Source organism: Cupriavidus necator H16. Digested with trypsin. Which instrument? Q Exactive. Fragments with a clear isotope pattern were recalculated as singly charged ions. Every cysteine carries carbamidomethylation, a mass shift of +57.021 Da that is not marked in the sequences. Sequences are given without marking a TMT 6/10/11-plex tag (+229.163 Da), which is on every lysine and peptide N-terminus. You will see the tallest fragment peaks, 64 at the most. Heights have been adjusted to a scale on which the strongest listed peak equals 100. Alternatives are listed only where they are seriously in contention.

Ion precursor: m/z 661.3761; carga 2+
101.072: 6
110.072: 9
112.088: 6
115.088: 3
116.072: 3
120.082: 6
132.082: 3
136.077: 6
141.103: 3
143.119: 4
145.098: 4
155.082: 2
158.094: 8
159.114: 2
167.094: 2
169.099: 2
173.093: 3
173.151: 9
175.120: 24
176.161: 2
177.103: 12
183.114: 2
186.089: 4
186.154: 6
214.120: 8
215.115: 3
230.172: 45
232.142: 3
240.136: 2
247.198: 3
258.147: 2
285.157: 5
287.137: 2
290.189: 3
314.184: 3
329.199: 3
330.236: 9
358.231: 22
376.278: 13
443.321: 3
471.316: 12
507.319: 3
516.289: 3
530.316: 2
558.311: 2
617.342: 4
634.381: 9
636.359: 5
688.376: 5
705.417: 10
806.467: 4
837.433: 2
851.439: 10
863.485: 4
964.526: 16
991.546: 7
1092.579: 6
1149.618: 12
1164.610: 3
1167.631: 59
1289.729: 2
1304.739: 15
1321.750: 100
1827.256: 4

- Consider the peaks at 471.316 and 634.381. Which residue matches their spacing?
  With a residue mass of 163.063, tyrosine (Y) matches the gap of 163.065.

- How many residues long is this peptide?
  Residue count: 10.

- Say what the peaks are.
  y1 +R (175.12), y2 +G (232.14), y5 +GQV (516.29), y6 +T (617.34), y7 +A (688.38), y8 +Y (851.44), y9 +L (964.53), b1 +Q (358.23), b2 +L (471.32), b3 +Y (634.38), b4 +A (705.42), b5 +T (806.47), b6 +G (863.49), b7 +Q (991.55), y1-NH3 (158.09), y2-NH3 (215.12), y3-NH3 (314.18), a1 (330.24), a2 (443.32), parent (1321.75), int. GQV (285.16), int. TGQ (287.14), imm Q (101.07), imm R-NH3 (112.09), imm Y (136.08), cleaved tag (230.17)

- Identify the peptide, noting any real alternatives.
  QLYATGQVGR
Certainty: near certain

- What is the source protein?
  Phosphogluconate dehydratase (edd1, Q0KCF2), residues 199 to 208.

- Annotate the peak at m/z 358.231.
  m/z 358.231 is labelled b1, which refers to the first residue (Q), charge 1+.